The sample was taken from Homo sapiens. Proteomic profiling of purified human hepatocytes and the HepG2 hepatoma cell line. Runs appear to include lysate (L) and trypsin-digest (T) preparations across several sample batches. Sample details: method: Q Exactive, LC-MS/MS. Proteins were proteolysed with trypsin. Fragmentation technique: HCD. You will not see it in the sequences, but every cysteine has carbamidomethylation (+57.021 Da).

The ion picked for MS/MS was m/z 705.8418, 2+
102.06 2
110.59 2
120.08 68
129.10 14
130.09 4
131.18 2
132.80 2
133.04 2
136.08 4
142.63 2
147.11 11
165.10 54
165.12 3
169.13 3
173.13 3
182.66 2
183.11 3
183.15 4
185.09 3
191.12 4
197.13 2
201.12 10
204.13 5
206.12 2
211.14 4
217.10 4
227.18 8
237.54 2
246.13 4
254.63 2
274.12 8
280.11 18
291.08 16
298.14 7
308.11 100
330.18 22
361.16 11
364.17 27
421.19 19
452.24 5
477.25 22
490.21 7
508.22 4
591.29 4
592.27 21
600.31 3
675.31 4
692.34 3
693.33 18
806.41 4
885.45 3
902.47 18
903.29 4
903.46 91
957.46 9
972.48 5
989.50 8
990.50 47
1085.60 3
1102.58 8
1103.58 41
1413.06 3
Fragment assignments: y1 +K = 147.11, y2 +G = 204.13, y3 +C = 364.17, y4 +L = 477.25, y5 +N[Deamidated] = 592.27, y6 +T = 693.33, y7 +L = 806.41, y8 +P = 903.46, y8++ = 452.24, y9 +S = 990.50, y10 +L = 1103.58, b2 +FC = 308.11, b3 +L = 421.19, b4 +S = 508.22, y1-H2O = 129.10, y1-NH3 = 130.09, y8-H2O = 885.45, y9-H2O = 972.48, b4-H2O = 490.21, a2 = 280.11, LS-CO internal = 173.13, LS-H2O internal = 183.11, PL-CO internal = 183.15, SP internal = 185.09, LS internal = 201.12, PL internal = 211.14, CL-CO internal = 246.13, CL internal = 274.12, CLS internal = 361.16, imm(F) = 120.08, imm(C(cam)) = 133.04
Candidate: FCLSPLTN[Deamidated]LCGK [confident]
PTMs: deamidation on N8
Theoretical neutral mass: 1409.6683 Da
Error: +0.5 ppm
Cleavages seen: 10 of 11
Protein's organism: Homo sapiens
Order not shown by the fragments: F1-C2